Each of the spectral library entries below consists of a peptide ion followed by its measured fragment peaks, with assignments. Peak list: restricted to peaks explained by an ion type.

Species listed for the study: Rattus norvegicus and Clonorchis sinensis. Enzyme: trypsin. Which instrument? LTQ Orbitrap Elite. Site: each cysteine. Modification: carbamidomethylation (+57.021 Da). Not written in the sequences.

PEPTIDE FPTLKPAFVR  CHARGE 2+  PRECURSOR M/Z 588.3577
BEGIN PEAKS
112.089, 768 [imm(R-NH3)]
120.081, 10000 [imm(F)]
141.104, 1090 [int(PA-CO)]
158.093, 2173 [y1-NH3]
169.098, 3024 [int(PA)]
171.114, 3467 [int(PT-CO)]
175.120, 8775 [y1]
181.098, 6538 [int(PT-H2O)]
187.145, 2596 [int(TL-CO)]
197.131, 933 [int(TL-H2O)]
199.109, 5651 [int(PT)]
215.142, 857 [int(TL)]
217.136, 5391 [a2]
219.152, 1154 [int(FV-CO)]
242.188, 2632 [int(LK)]
245.129, 4417 [b2]
247.146, 800 [int(FV)]
257.162, 1330 [y2-NH3]
294.183, 2337 [b5^2]
316.167, 5645 [int(PAF)]
328.168, 2982 [b3-H2O]
346.178, 2145 [b3]
359.228, 765 [y6^2]
404.232, 1018 [y3-NH3]
415.238, 1477 [int(PAFV)]
421.261, 1131 [y3]
492.293, 1309 [y4]
572.324, 3559 [y5-NH3]
700.420, 1271 [y6-NH3]
717.445, 6237 [y6]
830.527, 6450 [y7]
931.575, 7580 [y8]
1028.630, 1925 [y9]
END PEAKS
Probability: 99%

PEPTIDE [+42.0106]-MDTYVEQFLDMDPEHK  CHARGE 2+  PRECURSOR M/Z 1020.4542
BEGIN PEAKS
104.054, 643 [imm(M)]
110.072, 3499 [imm(H)]
120.083, 510 [imm(F)]
129.104, 674 [y1-H2O]
136.077, 3201 [imm(Y)]
146.066, 1327 [a1]
147.115, 946 [y1]
174.059, 5635 [b1]
189.088, 4944 [int(DT-CO)]
199.073, 4351 [int(DT-H2O)]
217.085, 596 [int(DT)]
227.106, 612 [int(PE)]
237.127, 1306 [int(TY-CO)]
240.101, 898 [int(EQ-H2O)]
249.102, 524 [int(EH-H2O)]
258.112, 1320 [int(EQ)]
265.122, 908 [int(TY)]
266.163, 3071 [y2-H2O]
267.112, 1068 [int(EH)]
284.174, 6504 [y2]
289.088, 5347 [b2]
344.130, 815 [int(MDP)]
360.164, 689 [int(LDM)]
362.142, 2903 [a3]
364.163, 2079 [int(PEH)]
372.125, 10000 [b3-H2O]
376.191, 687 [int(FLD)]
387.173, 1030 [int(EQF-H2O)]
390.135, 7002 [b3]
405.182, 445 [int(EQF)]
413.221, 755 [y3]
492.266, 1034 [y4-H2O]
510.269, 7788 [y4]
535.189, 3474 [b4-H2O]
553.204, 1277 [b4]
625.299, 685 [y5]
756.342, 726 [y6]
871.370, 1315 [y7]
1131.517, 1129 [y9]
1242.547, 680 [y10-NH3]
END PEAKS
Probability: 99%